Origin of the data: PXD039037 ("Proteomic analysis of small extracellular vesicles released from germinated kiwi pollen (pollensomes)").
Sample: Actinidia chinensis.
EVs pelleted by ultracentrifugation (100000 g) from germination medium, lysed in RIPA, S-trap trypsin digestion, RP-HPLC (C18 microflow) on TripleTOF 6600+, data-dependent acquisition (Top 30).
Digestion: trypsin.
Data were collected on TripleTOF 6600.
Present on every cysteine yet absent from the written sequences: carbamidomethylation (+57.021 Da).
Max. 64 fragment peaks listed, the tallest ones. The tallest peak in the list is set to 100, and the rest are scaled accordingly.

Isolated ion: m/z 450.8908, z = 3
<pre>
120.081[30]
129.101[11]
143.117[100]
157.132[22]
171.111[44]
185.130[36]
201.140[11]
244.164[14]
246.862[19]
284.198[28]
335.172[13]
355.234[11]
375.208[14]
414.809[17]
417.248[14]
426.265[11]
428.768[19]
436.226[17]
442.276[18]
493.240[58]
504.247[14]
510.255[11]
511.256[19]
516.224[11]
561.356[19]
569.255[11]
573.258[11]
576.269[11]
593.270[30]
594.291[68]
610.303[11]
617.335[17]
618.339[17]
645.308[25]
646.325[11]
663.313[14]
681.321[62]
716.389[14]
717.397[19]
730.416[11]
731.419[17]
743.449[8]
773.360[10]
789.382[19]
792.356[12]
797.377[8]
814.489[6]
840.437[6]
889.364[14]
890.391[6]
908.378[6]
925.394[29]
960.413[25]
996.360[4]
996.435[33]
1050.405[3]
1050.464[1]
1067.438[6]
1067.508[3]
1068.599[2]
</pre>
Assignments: {"y3 +MGK": 335.172, "y4 +T": 436.226, "y5 +G": 493.240, "y6 +T": 594.291, "y7 +S": 681.321, "y9 +DE": 925.394, "y10 +A": 996.435, "b2 +GI": 171.111, "b3 +L": 284.198, "b4 +A": 355.234, "b5 +A": 426.265, "y1-H2O": 129.101, "y7-H2O": 663.313, "y8-H2O": 792.356, "y9-NH3": 908.378, "a2": 143.117, "internal LA": 185.130}
Best candidate: GILAADESTGTMGK - very high, 99%
Formula: C55H95N15O22S
Calculated mass: 1349.6497 Da
Precursor error: +0.7 ppm
Intensity explained: 49%